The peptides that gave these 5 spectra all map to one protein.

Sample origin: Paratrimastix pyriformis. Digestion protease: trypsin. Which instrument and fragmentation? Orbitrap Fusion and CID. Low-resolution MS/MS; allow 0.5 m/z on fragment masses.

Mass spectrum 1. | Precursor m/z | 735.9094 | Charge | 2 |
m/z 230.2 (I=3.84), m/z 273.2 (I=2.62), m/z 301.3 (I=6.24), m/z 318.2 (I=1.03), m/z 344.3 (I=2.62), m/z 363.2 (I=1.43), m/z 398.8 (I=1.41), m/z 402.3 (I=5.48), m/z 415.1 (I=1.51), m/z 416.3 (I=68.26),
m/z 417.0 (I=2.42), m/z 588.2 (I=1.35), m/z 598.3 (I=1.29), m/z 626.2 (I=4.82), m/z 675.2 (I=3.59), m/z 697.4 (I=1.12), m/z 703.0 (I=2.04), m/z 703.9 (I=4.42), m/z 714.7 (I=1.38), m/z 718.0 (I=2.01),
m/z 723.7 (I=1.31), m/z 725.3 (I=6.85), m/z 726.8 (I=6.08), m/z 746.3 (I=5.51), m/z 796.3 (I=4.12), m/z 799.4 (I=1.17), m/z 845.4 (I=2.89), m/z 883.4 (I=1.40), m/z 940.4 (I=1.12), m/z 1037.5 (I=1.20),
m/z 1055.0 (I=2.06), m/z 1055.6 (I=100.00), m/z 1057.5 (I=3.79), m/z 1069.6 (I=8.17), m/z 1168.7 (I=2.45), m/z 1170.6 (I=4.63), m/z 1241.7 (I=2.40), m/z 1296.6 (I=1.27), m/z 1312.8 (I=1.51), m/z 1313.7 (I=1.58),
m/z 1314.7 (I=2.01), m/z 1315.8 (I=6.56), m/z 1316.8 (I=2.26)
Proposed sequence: (tmt)-ADPLVASGEVAGR (confidence 0.99)
Peak assignments:
- 402.3: y4
- 675.2: y7
- 746.3: y8
- 845.4: y9
- 1055.6: y11
- 1170.6: y12
- 301.3: b1
- 416.3: b2
- 626.2: b4
- 725.3: b5
- 796.3: b6
- 1069.6: b9
- 1168.7: b10
- 1296.6: b12
- 273.2: a1
- 726.8: prec-H2O 2+

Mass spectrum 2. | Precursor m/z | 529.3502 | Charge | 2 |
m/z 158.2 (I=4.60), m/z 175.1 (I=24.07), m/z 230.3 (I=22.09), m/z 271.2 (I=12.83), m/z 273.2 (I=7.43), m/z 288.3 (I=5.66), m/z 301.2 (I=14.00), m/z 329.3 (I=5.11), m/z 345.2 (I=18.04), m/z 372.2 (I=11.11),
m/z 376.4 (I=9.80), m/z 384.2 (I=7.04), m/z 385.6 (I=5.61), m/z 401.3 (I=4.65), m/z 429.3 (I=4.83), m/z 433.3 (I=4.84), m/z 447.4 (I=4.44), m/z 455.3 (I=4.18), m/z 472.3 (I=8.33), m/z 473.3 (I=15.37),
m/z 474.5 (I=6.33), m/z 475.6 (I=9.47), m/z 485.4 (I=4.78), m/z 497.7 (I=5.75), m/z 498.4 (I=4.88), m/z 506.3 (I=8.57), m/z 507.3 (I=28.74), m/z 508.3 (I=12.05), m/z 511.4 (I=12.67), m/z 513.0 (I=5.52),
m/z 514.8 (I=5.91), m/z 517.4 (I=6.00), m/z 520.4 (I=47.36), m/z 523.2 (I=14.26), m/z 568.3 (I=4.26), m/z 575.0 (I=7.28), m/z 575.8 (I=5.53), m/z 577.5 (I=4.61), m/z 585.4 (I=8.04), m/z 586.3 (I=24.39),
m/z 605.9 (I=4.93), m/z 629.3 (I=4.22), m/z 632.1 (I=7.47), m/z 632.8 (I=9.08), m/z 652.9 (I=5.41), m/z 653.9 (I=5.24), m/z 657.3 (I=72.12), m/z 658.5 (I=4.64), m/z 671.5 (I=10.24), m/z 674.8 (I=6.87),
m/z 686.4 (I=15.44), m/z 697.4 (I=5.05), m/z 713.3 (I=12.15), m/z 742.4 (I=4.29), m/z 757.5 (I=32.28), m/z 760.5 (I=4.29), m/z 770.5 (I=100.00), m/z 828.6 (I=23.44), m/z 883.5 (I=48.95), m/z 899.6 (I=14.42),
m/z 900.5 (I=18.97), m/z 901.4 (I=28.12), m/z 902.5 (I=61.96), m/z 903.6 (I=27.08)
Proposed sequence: (tmt)-AATLALLR (confidence 0.99)
Peak assignments:
- 175.1: y1
- 288.3: y2
- 401.3: y3
- 472.3: y4
- 585.4: y5
- 686.4: y6
- 757.5: y7
- 301.2: b1
- 372.2: b2
- 473.3: b3
- 586.3: b4
- 657.3: b5
- 770.5: b6
- 883.5: b7
- 271.2: y2-NH3
- 384.2: y3-NH3
- 273.2: a1
- 520.4: prec-H2O 2+
- 474.5: b3 isotope
- 658.5: b5 isotope

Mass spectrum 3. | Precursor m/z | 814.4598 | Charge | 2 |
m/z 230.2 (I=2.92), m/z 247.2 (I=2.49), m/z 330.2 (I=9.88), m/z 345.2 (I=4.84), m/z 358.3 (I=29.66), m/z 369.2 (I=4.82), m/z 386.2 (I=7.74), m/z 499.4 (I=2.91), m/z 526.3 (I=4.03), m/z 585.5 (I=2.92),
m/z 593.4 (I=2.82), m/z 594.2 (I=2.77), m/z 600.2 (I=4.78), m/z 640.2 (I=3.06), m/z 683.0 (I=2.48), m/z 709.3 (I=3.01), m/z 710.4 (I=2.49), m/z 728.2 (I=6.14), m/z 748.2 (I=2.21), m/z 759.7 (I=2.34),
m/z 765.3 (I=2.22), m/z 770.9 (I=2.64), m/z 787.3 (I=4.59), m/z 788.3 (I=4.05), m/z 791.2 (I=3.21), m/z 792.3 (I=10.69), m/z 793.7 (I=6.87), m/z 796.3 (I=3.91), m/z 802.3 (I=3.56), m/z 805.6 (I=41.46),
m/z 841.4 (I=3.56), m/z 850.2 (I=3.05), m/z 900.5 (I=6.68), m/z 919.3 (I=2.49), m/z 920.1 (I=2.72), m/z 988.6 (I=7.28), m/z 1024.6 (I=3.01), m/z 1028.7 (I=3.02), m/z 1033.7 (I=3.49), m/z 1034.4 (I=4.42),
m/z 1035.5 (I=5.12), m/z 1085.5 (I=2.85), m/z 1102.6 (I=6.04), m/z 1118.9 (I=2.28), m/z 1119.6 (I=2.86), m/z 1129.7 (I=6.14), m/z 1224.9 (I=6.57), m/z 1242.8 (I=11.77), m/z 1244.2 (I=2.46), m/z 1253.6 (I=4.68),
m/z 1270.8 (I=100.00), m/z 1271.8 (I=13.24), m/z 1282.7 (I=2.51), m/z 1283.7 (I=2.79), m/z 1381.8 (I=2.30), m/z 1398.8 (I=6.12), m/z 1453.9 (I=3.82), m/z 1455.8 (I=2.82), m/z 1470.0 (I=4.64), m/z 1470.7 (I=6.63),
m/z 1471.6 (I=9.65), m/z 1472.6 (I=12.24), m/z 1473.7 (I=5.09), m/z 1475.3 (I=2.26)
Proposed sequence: (tmt)-QPANFLQTLPNR (confidence 0.99)
Peak assignments:
- 386.2: y3
- 499.4: y4
- 988.6: y8
- 1102.6: y9
- 1270.8: y11
- 358.3: b1
- 526.3: b3
- 900.5: b6
- 1028.7: b7
- 1129.7: b8
- 1242.8: b9
- 1453.9: b11
- 369.2: y3-NH3
- 1085.5: y9-NH3
- 1253.6: y11-NH3
- 1224.9: b9-H2O
- 330.2: a1
- 805.6: prec-H2O 2+
- 1271.8: y11 isotope

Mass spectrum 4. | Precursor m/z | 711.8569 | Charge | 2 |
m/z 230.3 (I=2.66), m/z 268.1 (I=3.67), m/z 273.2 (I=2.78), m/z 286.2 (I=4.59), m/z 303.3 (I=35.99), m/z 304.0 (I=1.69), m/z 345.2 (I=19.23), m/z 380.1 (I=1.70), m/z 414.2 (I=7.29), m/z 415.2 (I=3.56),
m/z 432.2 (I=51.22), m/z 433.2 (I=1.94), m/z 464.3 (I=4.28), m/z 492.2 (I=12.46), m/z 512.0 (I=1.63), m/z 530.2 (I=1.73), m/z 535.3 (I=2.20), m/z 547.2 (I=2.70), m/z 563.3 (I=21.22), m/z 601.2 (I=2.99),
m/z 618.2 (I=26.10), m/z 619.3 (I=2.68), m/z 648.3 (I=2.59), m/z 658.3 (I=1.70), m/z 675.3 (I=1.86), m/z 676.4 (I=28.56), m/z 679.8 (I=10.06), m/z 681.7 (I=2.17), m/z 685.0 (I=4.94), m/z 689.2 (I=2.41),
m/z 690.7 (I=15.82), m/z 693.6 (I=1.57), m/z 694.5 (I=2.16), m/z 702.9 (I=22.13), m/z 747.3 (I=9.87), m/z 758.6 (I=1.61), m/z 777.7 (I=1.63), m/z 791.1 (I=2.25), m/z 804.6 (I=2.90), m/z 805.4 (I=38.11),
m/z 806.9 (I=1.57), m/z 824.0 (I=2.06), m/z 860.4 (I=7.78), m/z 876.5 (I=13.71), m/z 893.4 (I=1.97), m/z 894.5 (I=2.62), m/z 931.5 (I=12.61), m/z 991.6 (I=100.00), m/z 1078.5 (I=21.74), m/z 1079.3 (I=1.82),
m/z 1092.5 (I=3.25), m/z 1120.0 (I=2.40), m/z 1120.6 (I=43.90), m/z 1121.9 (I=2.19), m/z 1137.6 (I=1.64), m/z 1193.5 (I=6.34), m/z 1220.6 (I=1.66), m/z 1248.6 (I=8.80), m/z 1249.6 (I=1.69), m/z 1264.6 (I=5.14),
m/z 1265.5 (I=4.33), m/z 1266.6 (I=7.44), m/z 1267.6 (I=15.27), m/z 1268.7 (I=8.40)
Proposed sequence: (tmt)-DFALEADEQR (confidence 0.99)
Peak assignments:
- 303.3: y2
- 432.2: y3
- 547.2: y4
- 618.2: y5
- 747.3: y6
- 860.4: y7
- 931.5: y8
- 1078.5: y9
- 345.2: b1
- 492.2: b2
- 563.3: b3
- 676.4: b4
- 805.4: b5
- 876.5: b6
- 991.6: b7
- 1120.6: b8
- 1248.6: b9
- 286.2: y2-NH3
- 414.2: y3-H2O
- 601.2: y5-NH3
- 464.3: a2
- 535.3: a3
- 648.3: a4
- 1092.5: a8
- 702.9: prec-H2O 2+
- 433.2: y3 isotope
- 619.3: y5 isotope
- 1079.3: y9 isotope
- 1249.6: b9 isotope

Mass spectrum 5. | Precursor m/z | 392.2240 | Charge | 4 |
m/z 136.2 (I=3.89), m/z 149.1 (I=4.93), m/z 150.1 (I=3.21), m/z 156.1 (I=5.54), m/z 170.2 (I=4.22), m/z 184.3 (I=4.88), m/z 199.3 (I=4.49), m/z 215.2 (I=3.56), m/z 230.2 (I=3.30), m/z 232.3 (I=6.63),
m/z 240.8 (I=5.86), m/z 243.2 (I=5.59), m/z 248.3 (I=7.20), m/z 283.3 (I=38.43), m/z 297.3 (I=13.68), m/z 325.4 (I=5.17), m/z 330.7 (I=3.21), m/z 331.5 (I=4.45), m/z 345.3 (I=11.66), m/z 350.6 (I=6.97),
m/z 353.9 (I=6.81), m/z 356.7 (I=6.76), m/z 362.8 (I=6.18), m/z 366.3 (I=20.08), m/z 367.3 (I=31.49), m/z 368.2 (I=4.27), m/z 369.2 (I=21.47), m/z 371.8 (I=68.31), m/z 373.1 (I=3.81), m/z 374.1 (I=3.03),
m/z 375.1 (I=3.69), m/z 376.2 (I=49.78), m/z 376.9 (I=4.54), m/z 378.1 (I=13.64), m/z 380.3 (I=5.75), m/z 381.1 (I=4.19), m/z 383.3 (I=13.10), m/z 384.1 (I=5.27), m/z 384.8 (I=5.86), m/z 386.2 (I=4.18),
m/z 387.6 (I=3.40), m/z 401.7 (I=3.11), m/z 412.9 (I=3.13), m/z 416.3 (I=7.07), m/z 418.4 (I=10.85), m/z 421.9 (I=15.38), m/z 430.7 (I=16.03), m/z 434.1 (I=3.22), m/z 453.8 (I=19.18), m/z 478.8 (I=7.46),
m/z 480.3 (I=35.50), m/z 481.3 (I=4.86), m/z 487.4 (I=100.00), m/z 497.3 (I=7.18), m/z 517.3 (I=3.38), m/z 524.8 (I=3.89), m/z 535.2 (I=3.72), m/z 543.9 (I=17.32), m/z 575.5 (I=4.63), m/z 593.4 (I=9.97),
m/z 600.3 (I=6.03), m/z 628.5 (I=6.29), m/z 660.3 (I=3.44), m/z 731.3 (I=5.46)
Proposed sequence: (tmt)-HLILEAYQHGR (confidence 0.99)
Peak assignments:
- 232.3: y2
- 369.2: y3
- 497.3: y4
- 660.3: y5
- 330.7: y5 2+
- 731.3: y6
- 366.3: y6 2+
- 430.7: y7 2+
- 487.4: y8 2+
- 543.9: y9 2+
- 367.3: b1
- 480.3: b2
- 593.4: b3
- 297.3: b3 2+
- 418.4: b5 2+
- 453.8: b6 2+
- 421.9: y7-H2O 2+
- 136.2: imm Y
- 368.2: b1 isotope
- 481.3: b2 isotope

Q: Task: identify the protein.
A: CCR4-NOT transcription complex subunit 1 (PAPYR_2662, A0ABQ8UNT2).